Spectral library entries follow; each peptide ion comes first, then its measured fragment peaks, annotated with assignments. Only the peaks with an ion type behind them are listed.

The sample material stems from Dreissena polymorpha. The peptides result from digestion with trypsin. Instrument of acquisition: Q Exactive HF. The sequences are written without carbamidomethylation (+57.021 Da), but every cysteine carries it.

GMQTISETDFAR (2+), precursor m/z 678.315
[
• 101.071	388 (immonium Q)
• 104.053	104 (immonium M)
• 120.081	182 (immonium F)
• 161.075	185 (a2)
• 175.119	355 (y1)
• 189.070	135 (b2)
• 212.103	250 (int QT-H2O)
• 217.082	61 (int SE)
• 230.113	95 (int QT)
• 317.128	130 (b3)
• 393.224	262 (y3)
• 400.164	232 (b4-H2O)
• 418.174	77 (b4)
• 508.250	64 (y4)
• 609.300	203 (y5)
• 738.343	150 (y6)
• 825.373	999 (y7)
• 938.457	345 (y8)
• 1039.504	338 (y9)
• 1150.544	70 (y10-NH3)
]
Confidence: 99%